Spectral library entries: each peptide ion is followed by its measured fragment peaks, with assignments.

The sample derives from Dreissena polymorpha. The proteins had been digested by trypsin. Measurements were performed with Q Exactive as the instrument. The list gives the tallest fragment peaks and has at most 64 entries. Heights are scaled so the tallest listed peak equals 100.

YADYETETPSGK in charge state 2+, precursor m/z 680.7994
101.0713	2	?
102.0553	2	imm(E)
105.0660	7	?
110.0716	11	?
119.0491	2	?
127.0863	3	?
129.1022	27	y1-H2O
130.0859	5	y1-NH3
133.0426	5	?
136.0756	100	imm(Y)
141.1016	2	?
147.1126	10	y1
157.0598	2	?
169.0964	3	?
175.1193	10	?
183.1123	2	?
185.0904	5	internal PS
185.1652	3	?
187.0719	2	internal AD
200.1395	17	?
201.1222	2	?
203.0473	2	?
204.1348	4	y2
207.0918	2	?
207.1126	45	a2
213.0830	16	?
220.0748	7	?
228.1342	6	?
235.1077	20	b2
239.0949	3	?
244.1656	2	?
248.0691	8	?
251.1022	13	internal DY-CO
279.0974	2	internal DY
291.1647	8	y3
293.1116	3	internal YE
299.0826	2	?
317.0928	9	?
335.1020	6	?
350.1335	27	b3
370.2084	6	y4-H2O
388.1708	2	?
388.2183	56	y4
489.2658	13	y5
618.3071	3	y6
711.2801	2	?
719.3535	18	y7
757.3480	2	?
830.3837	7	y8-H2O
848.3997	13	y8
871.3098	3	?
897.9658	3	?
928.3376	26	?
993.4705	2	?
1004.5309	2	?
1005.4841	3	?
1011.4618	10	y9
1027.3989	6	?
1114.4502	11	?
1126.4801	17	y10
1127.5035	10	?
1141.6007	2	?
1197.5161	2	y11
1198.5258	2	y11 iso1
Est. probability: 99%

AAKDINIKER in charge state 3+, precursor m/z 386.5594
84.0450	10	imm(E-H2O)
84.0813	84	imm(K-NH3)
86.0970	45	imm(L/I)
87.0559	5	imm(N)
101.0718	3	?
102.0552	4	imm(E)
110.0717	11	?
112.0869	4	imm(R-NH3)
115.0868	28	a2
120.0808	2	?
129.1023	100	?
129.1127	4	imm(R)
130.0863	15	?
136.0768	2	?
143.0816	9	b2
147.1131	13	?
158.0926	3	y1-NH3
175.1187	29	y1
197.1293	4	?
200.1395	8	internal AK
201.1228	17	?
214.3200	6	?
214.3435	8	?
226.1194	11	?
228.1342	3	internal IN
244.1300	8	internal KD
253.1665	10	b3-H2O
270.1920	3	?
273.1382	4	?
293.1439	8	?
304.1624	12	y2
306.1623	3	?
315.1687	3	internal AKD
330.1943	10	y5(2+)
333.5256	9	?
339.2031	3	y8(3+)
356.6982	8	?
362.8803	10	y9(3+)
372.1596	3	?
378.2241	4	y6-NH3(2+)
432.2568	30	y3
435.2003	4	?
444.2515	13	y7(2+)
484.3253	3	?
499.7898	8	y8-NH3(2+)
508.2985	15	y8(2+)
512.3179	12	?
545.3375	12	y4
626.3585	10	?
627.3470	10	?
642.3535	4	y5-NH3
644.3611	3	?
659.3846	19	y5
772.4636	11	y6
887.4926	22	y7
Est. probability: 99%

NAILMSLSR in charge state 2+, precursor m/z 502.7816
70.0656	7	?
72.4948	2	?
84.0816	3	?
86.0911	3	?
86.0969	82	imm(L/I)
87.0558	7	a1
88.0396	11	?
112.0874	3	imm(R-NH3)
113.0705	6	?
114.8187	2	?
115.0501	2	?
120.0807	7	?
129.1021	3	?
141.0656	18	?
157.1325	3	?
158.0923	68	a2
175.1190	17	y1
186.0871	59	b2
196.1433	2	?
199.1805	8	internal IL-CO
213.1725	3	?
213.1975	9	?
217.1360	2	?
227.1746	7	internal IL
240.1344	13	?
245.1252	13	y2-NH3
262.1494	6	y2
271.1745	2	a3
281.1593	7	b3-H2O
282.1447	9	b3-NH3
299.1714	37	b3
314.1533	3	internal LMS-H2O
332.1628	3	internal LMS
358.2091	3	y3-NH3
375.2341	3	y3
462.2667	25	y4
520.3134	3	?
576.2817	2	y5-NH3
593.3068	51	y5
649.3684	3	?
688.3840	3	y6-H2O
706.3912	100	y6
819.4714	36	y7
820.4637	4	?
900.4924	9	?
901.5069	3	?
Est. probability: 99%

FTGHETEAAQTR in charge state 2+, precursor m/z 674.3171
110.0714	78	imm(H)
120.0819	13	imm(F)
129.1024	43	?
149.8941	8	?
167.0934	16	internal GH-CO
175.1191	44	y1
176.1073	16	?
180.1014	11	?
195.0876	43	internal GH
198.8512	9	?
213.1552	60	?
221.1303	9	a2
267.1072	12	internal HE
296.1357	11	internal TGH
359.1810	16	?
387.1750	10	?
397.1966	9	?
415.2097	16	a4
443.2055	13	b4
457.2866	16	?
512.7435	16	y9-H2O(2+)
521.7458	18	y9(2+)
546.2969	30	y5
550.7594	11	?
600.3438	18	?
600.7863	10	y11(2+)
665.8103	13	precursor-NH3(2+)
776.3857	82	y7
887.4146	12	y8-H2O
905.4280	100	y8
1099.5104	15	y10
1100.5303	12	?
Est. probability: 99%

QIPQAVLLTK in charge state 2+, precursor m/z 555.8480
84.0452	10	imm(Q-NH3)
84.0813	32	imm(K-NH3)
86.0969	100	imm(L/I)
101.0714	7	a1
102.0555	7	?
104.0533	7	?
110.0716	37	?
113.0712	33	?
115.0869	6	?
120.0809	48	?
127.0870	4	?
129.0660	17	?
129.1023	40	y1-H2O
130.0862	18	y1-NH3
136.0756	26	?
141.0650	4	?
147.1128	23	y1
156.0770	6	?
157.1327	8	?
159.0768	4	?
161.0740	11	?
169.1336	13	?
173.1283	6	?
175.1187	12	?
183.1491	9	?
185.1282	3	?
196.1446	25	?
197.1285	27	?
199.0896	4	?
199.1806	10	?
201.1238	8	?
211.1444	7	?
214.0007	7	?
214.1549	63	a2
217.1365	6	?
219.1492	5	?
224.1401	10	b2-H2O
226.1183	17	?
229.1181	4	?
242.1494	9	b2
248.1615	9	y2
251.1502	5	?
266.1615	6	?
284.1706	13	?
297.1554	17	internal PQA
300.1561	4	?
308.1709	4	?
361.2465	5	y3
368.2281	4	?
396.2242	15	internal PQAV
426.7649	7	y8-NH3(2+)
435.2769	24	y8(2+)
474.3281	7	y4
481.3116	5	?
498.2733	11	?
509.3112	10	internal PQAVL
573.3978	4	y5
622.3892	5	internal PQAVLL
644.4349	12	y6
702.3824	6	?
736.3088	5	?
772.4911	8	y7
778.3837	5	?
869.5454	38	y8
Est. probability: 99%

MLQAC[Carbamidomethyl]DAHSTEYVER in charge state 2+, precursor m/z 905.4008
129.1022	37	?
133.0434	7	imm(C(cam))
172.1160	13	?
175.1188	37	y1
200.1024	11	internal QA
214.3488	31	?
217.1375	76	a2
228.1711	8	?
242.1492	11	internal LQ
245.1322	28	b2
284.1602	25	?
302.1707	10	?
373.1913	42	b3
403.2318	9	y3
444.2287	14	b4
566.2942	45	y4
683.7959	8	y11(2+)
695.3342	13	y5
719.3006	31	y12(2+)
760.3867	9	?
766.3204	9	?
774.3280	33	y13-H2O(2+)
774.8236	39	y13-NH3(2+)
796.3806	33	y6
830.8710	8	y14-H2O(2+)
839.8712	10	y14(2+)
883.4147	100	y7
896.8849	10	precursor-NH3(2+)
899.3914	10	a8
927.3851	8	b8
994.4769	9	?
1020.4788	88	y8
1091.5084	76	y9
1206.5422	53	y10
1366.5687	72	y11
1437.6050	81	y12
1548.6263	12	y13-NH3
1565.6696	13	y13
1566.6520	10	?
Est. probability: 99%